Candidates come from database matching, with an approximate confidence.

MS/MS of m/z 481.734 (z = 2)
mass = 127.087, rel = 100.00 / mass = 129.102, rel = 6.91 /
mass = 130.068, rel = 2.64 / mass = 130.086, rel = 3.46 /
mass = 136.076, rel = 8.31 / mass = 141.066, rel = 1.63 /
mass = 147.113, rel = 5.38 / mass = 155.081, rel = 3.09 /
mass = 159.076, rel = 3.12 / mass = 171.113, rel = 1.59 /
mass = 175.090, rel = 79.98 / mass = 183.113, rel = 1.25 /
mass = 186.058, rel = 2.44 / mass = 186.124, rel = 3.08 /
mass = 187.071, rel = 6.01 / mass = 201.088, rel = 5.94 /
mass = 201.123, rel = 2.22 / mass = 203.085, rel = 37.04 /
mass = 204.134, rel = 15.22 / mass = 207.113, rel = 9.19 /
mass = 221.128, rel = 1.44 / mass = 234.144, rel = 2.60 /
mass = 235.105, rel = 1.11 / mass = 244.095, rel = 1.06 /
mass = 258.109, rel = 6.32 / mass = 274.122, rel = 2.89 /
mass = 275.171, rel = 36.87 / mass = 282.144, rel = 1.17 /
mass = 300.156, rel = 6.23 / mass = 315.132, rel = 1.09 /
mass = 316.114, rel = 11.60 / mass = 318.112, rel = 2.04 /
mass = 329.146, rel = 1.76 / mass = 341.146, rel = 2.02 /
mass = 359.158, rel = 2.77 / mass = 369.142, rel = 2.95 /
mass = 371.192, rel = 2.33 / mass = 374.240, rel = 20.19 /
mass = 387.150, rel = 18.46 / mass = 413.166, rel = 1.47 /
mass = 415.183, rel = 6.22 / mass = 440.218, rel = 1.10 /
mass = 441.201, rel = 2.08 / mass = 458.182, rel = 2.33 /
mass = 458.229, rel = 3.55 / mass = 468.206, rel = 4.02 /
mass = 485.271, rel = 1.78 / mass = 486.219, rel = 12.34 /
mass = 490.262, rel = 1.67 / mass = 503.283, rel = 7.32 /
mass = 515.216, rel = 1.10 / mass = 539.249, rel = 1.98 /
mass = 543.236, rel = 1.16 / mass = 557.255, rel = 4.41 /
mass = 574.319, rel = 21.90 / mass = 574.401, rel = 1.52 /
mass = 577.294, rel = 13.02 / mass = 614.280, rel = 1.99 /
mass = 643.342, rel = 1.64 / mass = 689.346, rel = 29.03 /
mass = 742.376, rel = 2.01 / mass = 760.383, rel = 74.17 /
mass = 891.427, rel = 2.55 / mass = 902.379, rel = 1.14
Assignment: AMADAEVAGK
Chance of being right: 99%
Not ruled out: none in contention
Modifications: none
Chemical formula: C39H67N11O15S
Monoisotopic mass: 961.4539 Da
Share of listed intensity explained: 67%
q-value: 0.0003
Neutral mass: 961.453 Da
Explained peaks:
mass = 127.087, rel = 100.00, annotation = none / mass = 129.102, rel = 6.91, annotation = y1-H2O /
mass = 130.068, rel = 2.64, annotation = none / mass = 130.086, rel = 3.46, annotation = y1-NH3 /
mass = 136.076, rel = 8.31, annotation = none / mass = 141.066, rel = 1.63, annotation = none /
mass = 147.113, rel = 5.38, annotation = y1 / mass = 155.081, rel = 3.09, annotation = none /
mass = 159.076, rel = 3.12, annotation = int(AD-CO) / mass = 171.113, rel = 1.59, annotation = int(VA) /
mass = 175.090, rel = 79.98, annotation = a2 / mass = 183.113, rel = 1.25, annotation = none /
mass = 186.058, rel = 2.44, annotation = none / mass = 186.124, rel = 3.08, annotation = y2-H2O /
mass = 187.071, rel = 6.01, annotation = int(AD) / mass = 201.088, rel = 5.94, annotation = int(AE) /
mass = 201.123, rel = 2.22, annotation = none / mass = 203.085, rel = 37.04, annotation = b2 /
mass = 204.134, rel = 15.22, annotation = y2 / mass = 207.113, rel = 9.19, annotation = none /
mass = 221.128, rel = 1.44, annotation = none / mass = 234.144, rel = 2.60, annotation = none /
mass = 235.105, rel = 1.11, annotation = none / mass = 244.095, rel = 1.06, annotation = none /
mass = 258.109, rel = 6.32, annotation = int(ADA) / mass = 274.122, rel = 2.89, annotation = b3 /
mass = 275.171, rel = 36.87, annotation = y3 / mass = 282.144, rel = 1.17, annotation = int(AEV-H2O) /
mass = 300.156, rel = 6.23, annotation = int(AEV) / mass = 315.132, rel = 1.09, annotation = none /
mass = 316.114, rel = 11.60, annotation = int(DAE) / mass = 318.112, rel = 2.04, annotation = int(MAD) /
mass = 329.146, rel = 1.76, annotation = none / mass = 341.146, rel = 2.02, annotation = none /
mass = 359.158, rel = 2.77, annotation = none / mass = 369.142, rel = 2.95, annotation = none /
mass = 371.192, rel = 2.33, annotation = int(AEVA) / mass = 374.240, rel = 20.19, annotation = y4 /
mass = 387.150, rel = 18.46, annotation = int(ADAE) / mass = 413.166, rel = 1.47, annotation = none /
mass = 415.183, rel = 6.22, annotation = int(DAEV) / mass = 440.218, rel = 1.10, annotation = none /
mass = 441.201, rel = 2.08, annotation = none / mass = 458.182, rel = 2.33, annotation = none /
mass = 458.229, rel = 3.55, annotation = none / mass = 468.206, rel = 4.02, annotation = none /
mass = 485.271, rel = 1.78, annotation = y5-H2O / mass = 486.219, rel = 12.34, annotation = none /
mass = 490.262, rel = 1.67, annotation = none / mass = 503.283, rel = 7.32, annotation = y5 /
mass = 515.216, rel = 1.10, annotation = none / mass = 539.249, rel = 1.98, annotation = none /
mass = 543.236, rel = 1.16, annotation = none / mass = 557.255, rel = 4.41, annotation = none /
mass = 574.319, rel = 21.90, annotation = y6 / mass = 574.401, rel = 1.52, annotation = none /
mass = 577.294, rel = 13.02, annotation = none / mass = 614.280, rel = 1.99, annotation = none /
mass = 643.342, rel = 1.64, annotation = none / mass = 689.346, rel = 29.03, annotation = y7 /
mass = 742.376, rel = 2.01, annotation = y8-H2O / mass = 760.383, rel = 74.17, annotation = y8 /
mass = 891.427, rel = 2.55, annotation = y9 / mass = 902.379, rel = 1.14, annotation = none

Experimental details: The peptides result from digestion with trypsin. How were the spectra acquired? On Q Exactive HF, using HCD.